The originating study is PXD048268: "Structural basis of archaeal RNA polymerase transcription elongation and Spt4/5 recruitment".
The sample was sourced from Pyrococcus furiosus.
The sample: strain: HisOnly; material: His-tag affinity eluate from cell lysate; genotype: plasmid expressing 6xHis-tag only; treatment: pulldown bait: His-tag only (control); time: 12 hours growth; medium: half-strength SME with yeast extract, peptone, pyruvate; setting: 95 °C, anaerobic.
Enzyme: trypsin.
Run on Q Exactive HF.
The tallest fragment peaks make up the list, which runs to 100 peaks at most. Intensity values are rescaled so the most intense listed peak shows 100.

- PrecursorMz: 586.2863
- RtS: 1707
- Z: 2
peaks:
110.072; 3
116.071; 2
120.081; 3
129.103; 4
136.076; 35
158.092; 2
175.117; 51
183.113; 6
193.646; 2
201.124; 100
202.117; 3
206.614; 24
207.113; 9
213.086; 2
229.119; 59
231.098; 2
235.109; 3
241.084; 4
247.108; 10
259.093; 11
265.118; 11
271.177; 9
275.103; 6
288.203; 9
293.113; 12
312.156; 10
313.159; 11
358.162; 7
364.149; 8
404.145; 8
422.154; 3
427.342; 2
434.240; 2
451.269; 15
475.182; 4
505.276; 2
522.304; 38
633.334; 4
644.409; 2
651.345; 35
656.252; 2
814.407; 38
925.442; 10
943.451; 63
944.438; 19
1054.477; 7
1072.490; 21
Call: VEEYEAYIR
How sure: 99%
PTMs: none
Precursor error: +2.0 ppm
Backbone bonds with an ion: 8 of 8
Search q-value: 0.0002
Source protein: NDP-sugar synthase (PFDSM3638_04350, A0A5C0XPC4)
Position in protein: 356-364
Organism: Pyrococcus furiosus
Residues the ladder does not order: none
Peak assignments: y1 (175.117); y2 (288.203); y3 (451.269); y4 (522.304); y5 (651.345); y6 (814.407); y7 (943.451); y8 (1072.490); b2 (229.119); b3 (358.162); y1-NH3 (158.092); y2-NH3 (271.177); y3-NH3 (434.240); y4-NH3 (505.276); y5-H2O (633.334); y7-H2O (925.442); y8-H2O (1054.477); a2 (201.124); int. AY-CO (207.113); int. EE-CO (231.098); int. AY (235.109); int. EE-H2O (241.084); int. EE (259.093); int. EY-CO (265.118); int. EY-H2O (275.103); int. EY (293.113); int. YEA (364.149); int. EEY-H2O (404.145); int. EEY (422.154); imm(Y) (136.076)